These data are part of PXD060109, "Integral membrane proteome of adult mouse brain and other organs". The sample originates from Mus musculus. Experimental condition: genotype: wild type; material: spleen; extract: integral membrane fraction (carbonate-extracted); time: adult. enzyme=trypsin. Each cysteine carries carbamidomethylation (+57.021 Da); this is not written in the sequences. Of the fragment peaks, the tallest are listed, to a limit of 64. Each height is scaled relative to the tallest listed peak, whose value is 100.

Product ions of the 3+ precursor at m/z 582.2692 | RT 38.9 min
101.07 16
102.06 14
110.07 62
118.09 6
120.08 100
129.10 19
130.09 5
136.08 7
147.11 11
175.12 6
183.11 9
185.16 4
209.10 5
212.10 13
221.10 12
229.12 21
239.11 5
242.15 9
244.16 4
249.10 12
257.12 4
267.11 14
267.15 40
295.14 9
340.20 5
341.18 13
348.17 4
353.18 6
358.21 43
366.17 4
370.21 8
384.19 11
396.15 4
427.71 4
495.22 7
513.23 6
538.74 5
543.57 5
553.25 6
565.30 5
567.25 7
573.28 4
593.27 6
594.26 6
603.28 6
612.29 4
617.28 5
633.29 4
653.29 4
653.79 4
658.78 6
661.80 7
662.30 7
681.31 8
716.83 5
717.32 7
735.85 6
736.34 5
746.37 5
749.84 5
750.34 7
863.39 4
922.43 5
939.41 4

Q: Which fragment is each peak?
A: immonium Q (101.07), immonium E (102.06), immonium H (110.07), y1 (118.09), immonium F (120.08), int. HA (209.10), y2-H2O (229.12), int. EH-CO (239.11), int. EH-H2O (249.10), y4++ (257.12), int. EH (267.11), a2 (267.15), b2 (295.14), y3-H2O (366.17), y3 (384.19), int. EHE (396.15), y4-H2O (495.22), y4 (513.23), b9++ (567.25), y10++ (593.27), y11-NH3++ (653.29), y11-NH3++ 13C (653.79), y11++ (661.80), y11++ 13C (662.30), b11++ (681.31), y12-H2O++ (716.83), y12-NH3++ (717.32), b12++ (749.84), b12++ 13C (750.34), y7 (863.39)

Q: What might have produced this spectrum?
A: {"FFQHANHNHVEHEV": "99%"}

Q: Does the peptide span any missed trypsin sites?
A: Zero missed sites.

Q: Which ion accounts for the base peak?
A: Ion immonium F is the peak at m/z 120.08: the immonium ion of phenylalanine.

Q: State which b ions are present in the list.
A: b2, b9, b11 and b12.